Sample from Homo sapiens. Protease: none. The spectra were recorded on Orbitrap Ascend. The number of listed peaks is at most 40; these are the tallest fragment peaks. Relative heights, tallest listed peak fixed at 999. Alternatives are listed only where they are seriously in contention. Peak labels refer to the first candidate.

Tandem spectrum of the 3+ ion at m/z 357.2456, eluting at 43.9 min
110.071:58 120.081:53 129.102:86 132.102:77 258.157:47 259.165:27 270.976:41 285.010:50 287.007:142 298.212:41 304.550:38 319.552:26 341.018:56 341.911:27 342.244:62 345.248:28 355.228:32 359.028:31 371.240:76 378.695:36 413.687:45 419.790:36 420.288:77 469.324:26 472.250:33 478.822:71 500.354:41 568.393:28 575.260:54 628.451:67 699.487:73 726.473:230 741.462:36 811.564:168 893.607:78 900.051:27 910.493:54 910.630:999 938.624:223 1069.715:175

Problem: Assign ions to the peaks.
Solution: y1 +L (132.102), y4 +RLV (500.354), y5 +K (628.451), y6 +A (699.487), b2 +RT (258.157), b3 +I (371.240), b6 +AKR (726.473), b8 +LV (938.624), b6-NH3++ (355.228), a8 (910.630), precursor (1069.715), int(IAKR) (469.324)

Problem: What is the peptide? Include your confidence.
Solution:
#1 RTIAKRLVL: 98%

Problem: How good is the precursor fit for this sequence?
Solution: We calculate m/z 357.2450, so the error is +1.7 ppm.

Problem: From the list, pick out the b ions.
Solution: b2, b3, b6 and b8.

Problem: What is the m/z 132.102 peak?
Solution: The ion y1 gives the peak at m/z 132.102; it corresponds to the last residue (L), charge 1+.

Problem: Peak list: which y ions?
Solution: y1, y4, y5 and y6.